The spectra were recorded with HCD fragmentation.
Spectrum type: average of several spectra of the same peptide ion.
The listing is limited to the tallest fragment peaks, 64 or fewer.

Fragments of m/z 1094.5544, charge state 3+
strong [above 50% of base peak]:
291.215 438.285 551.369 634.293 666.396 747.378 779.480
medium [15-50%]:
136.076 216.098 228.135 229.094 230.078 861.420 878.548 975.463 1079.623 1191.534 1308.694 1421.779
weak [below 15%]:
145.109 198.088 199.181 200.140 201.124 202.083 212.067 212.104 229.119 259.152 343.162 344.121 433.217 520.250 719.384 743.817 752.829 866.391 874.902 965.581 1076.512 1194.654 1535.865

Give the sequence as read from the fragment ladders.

The precursor m/z of 1094.5544 at charge 3+ translates to a neutral mass of 3280.641 Da.

Start at 19.018 (water plus a proton) and follow the y series from the C-terminus:
y1 291.215: +272.197 = K(+144.10)
y2 438.285: +147.070 = F
y3 551.369: +113.084 = L/I
y4 666.396: +115.027 = D
y5 779.480: +113.084 = L/I
y6 878.548: +99.068 = V
y7 965.581: +87.033 = S
y8 1079.623: +114.042 = N
y9 1194.654: +115.031 = D
y10 1308.694: +114.040 = N
y11 1421.779: +113.085 = L/I
Subtract the last y ion from the whole peptide (MH+): 1859.87 = a gap that this step does not resolve

In the b series, reading runs from the N-terminus and begins at a proton (1.007):
b1 259.152: +258.145 = N with the terminal +144.10
b3 433.217: +174.065 = a gap that fits A + C, or S + S (order open)
b4 520.250: +87.033 = S
b5 634.293: +114.043 = N
b6 747.378: +113.085 = L/I
b7 861.420: +114.042 = N
b8 975.463: +114.043 = N
b9 1076.512: +101.049 = T
b10 1191.534: +115.022 = D

Between the cleavages of b 1191.534 and y 1421.779, by the precursor mass: 669.34 = a gap that this step does not resolve

Reading, N- to C-terminus: (+144.10)-N[174.065 Da]SNLNNTD[669.34 Da]LNDNSVLDLFK(+144.10) (unresolved stretches are given as masses). Read L as L or I.

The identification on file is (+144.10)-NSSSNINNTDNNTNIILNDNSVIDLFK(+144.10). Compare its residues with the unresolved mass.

174.065: SS, 174.064 by calculation
669.34: NNTNII, 669.345 by calculation
Total: 3280.642 Da calculated, 3280.641 Da from the precursor.

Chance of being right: 99%
Assigned peaks:
y1 291.215
y2 438.285
y3 551.369
y4 666.396
y5 779.480
y6 878.548
y7 965.581
y8 1079.623
y9 1194.654
y10 1308.694
y11 1421.779
b1 259.152
b3 433.217
b4 520.250
b5 634.293
b6 747.378
b7 861.420
b8 975.463
b9 1076.512
b10 1191.534
a6 719.384
internal NT-H2O 198.088
internal NI-CO 200.140
internal ID-CO 201.124
internal SN 202.083
internal NT 216.098
internal NI 228.135
internal NN 229.094
internal ID 229.119
internal DN 230.078
internal LND 343.162
internal DNN 344.121
tag ion 145.109